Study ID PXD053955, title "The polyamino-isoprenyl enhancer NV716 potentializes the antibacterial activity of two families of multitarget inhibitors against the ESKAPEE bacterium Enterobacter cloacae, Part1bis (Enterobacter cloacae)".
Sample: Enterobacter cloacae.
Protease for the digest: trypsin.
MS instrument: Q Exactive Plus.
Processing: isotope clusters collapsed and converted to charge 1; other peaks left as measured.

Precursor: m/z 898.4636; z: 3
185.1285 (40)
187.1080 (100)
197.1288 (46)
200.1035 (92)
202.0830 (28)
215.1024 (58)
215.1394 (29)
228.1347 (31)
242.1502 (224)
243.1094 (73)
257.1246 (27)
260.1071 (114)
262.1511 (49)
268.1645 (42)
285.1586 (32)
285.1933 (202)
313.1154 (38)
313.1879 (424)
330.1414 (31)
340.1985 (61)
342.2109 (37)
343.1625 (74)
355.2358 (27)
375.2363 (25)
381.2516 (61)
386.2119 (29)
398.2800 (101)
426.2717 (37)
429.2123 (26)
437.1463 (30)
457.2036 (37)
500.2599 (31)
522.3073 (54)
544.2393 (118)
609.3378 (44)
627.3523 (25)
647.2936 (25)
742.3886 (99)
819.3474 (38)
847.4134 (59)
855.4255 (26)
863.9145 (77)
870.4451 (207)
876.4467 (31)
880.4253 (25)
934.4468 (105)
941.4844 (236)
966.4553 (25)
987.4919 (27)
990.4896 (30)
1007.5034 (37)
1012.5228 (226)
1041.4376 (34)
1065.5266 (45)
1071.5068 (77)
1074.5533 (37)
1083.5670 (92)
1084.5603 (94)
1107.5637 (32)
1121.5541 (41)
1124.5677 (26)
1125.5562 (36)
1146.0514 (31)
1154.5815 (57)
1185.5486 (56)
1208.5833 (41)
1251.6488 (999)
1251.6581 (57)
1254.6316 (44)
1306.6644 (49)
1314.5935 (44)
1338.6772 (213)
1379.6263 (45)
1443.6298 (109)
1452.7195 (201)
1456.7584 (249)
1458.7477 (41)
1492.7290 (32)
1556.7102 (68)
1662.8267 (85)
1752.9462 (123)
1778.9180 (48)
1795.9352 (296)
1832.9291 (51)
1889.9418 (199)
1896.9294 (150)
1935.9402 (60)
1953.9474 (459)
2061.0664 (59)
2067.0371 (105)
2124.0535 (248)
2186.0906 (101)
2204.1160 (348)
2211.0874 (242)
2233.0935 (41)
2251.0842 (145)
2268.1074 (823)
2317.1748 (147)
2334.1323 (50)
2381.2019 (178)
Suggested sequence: IGAAIGSGIGGLGLIEENHSSLM[Oxidation]NGGPR, 99%
Modifications: oxidation on M23 | Calculated monoisotopic mass: 2692.3603 Da | Matched intensity: 51% | Backbone bonds with an ion: 19 of 27
Ions assigned: int. GAA at 200.1035 | int. GSG at 202.0830 | int. GIG at 228.1347 | b3 at 242.1502 | int. GIGG at 285.1586 | a4 at 285.1933 | b4 at 313.1879 | y4 at 386.2119 | a5 at 398.2800 | b5 at 426.2717 | y5 at 500.2599 | b8-H2O at 609.3378 | b8 at 627.3523 | y6 at 647.2936 | y8 at 847.4134 | y16++ at 863.9145 | y9-CH4SO at 870.4451 | y9 at 934.4468 | y10-CH4SO at 1007.5034 | y10 at 1071.5068 | y11-CH4SO at 1121.5541 | y23-H2O++ at 1125.5562 | b24++ at 1154.5815 | y11 at 1185.5486 | y12 at 1314.5935 | y13-CH4SO at 1379.6263 | y13 at 1443.6298 | y14 at 1556.7102 | y16-CH4SO at 1662.8267 | y18-CH4SO at 1832.9291 | y19-CH4SO at 1889.9418 | y18 at 1896.9294 | y19-H2O at 1935.9402 | y19 at 1953.9474 | y20 at 2067.0371 | y21 at 2124.0535 | y23-CH4SO at 2204.1160 | y22 at 2211.0874 | y23-NH3 at 2251.0842 | y23 at 2268.1074 | y24 at 2381.2019